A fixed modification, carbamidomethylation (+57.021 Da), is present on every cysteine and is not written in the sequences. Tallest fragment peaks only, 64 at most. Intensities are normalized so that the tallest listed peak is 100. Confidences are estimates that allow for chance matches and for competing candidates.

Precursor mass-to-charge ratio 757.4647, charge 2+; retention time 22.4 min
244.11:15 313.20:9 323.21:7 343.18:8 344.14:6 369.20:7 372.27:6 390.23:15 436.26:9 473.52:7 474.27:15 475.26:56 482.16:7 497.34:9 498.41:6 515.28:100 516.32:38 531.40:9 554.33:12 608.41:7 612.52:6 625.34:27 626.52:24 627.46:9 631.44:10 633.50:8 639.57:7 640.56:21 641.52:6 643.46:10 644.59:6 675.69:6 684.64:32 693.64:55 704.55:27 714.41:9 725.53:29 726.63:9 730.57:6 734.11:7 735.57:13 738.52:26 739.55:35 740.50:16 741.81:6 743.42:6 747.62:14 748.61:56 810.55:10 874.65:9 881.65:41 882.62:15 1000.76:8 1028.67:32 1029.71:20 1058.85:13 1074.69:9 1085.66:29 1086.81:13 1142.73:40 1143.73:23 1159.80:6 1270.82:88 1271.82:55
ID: VIARTVLGAFGGKPK, probability 99%
Molecular formula: C70H120N20O17
Theoretical neutral mass: 1512.9140 Da
Error: +0.5 ppm
Share of listed intensity explained: 49%
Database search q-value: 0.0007
Protein match: Immunity protein YqcF (yqcF, P45941)
Residues: 9-23
Taxon: Bacillus subtilis
Order not fixed by the main ion series: V1-R4, T5-V6, L7-G8
Interpreted peaks:
244.11 15 y2
313.20 9 ?
323.21 7 ?
343.18 8 ?
344.14 6 ?
369.20 7 ?
372.27 6 y3
390.23 15 ?
436.26 9 ?
473.52 7 ?
474.27 15 ?
475.26 56 ?
482.16 7 ?
497.34 9 ?
498.41 6 ?
515.28 100 ?
516.32 38 ?
531.40 9 ?
554.33 12 ?
608.41 7 ?
612.52 6 a6
625.34 27 ?
626.52 24 ?
627.46 9 ?
631.44 10 ?
633.50 8 y6
639.57 7 ?
640.56 21 b6
641.52 6 b6 M+1
643.46 10 ?
644.59 6 ?
675.69 6 ?
684.64 32 b14++
693.64 55 ?
704.55 27 y7
714.41 9 ?
725.53 29 a7
726.63 9 ?
730.57 6 ?
734.11 7 ?
735.57 13 b7-H2O
738.52 26 ?
739.55 35 ?
740.50 16 ?
741.81 6 ?
743.42 6 y8-H2O
747.62 14 ?
748.61 56 parent-H2O++
810.55 10 b8
874.65 9 y9
881.65 41 b9
882.62 15 b9 M+1
1000.76 8 a10
1028.67 32 b10
1029.71 20 b10 M+1
1058.85 13 ?
1074.69 9 y11
1085.66 29 b11
1086.81 13 b11 M+1
1142.73 40 b12
1143.73 23 b12 M+1
1159.80 6 ?
1270.82 88 b13
1271.82 55 b13 M+1

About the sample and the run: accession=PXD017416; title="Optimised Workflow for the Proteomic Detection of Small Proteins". The biological source of the sample is Bacillus subtilis subsp. subtilis str. 168. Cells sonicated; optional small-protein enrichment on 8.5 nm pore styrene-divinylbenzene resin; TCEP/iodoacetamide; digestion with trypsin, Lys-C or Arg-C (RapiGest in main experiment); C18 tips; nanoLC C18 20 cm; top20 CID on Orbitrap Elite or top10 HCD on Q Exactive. The protease here was trypsin. The method of fragmentation was CID. Fragment tolerance: 0.5 m/z.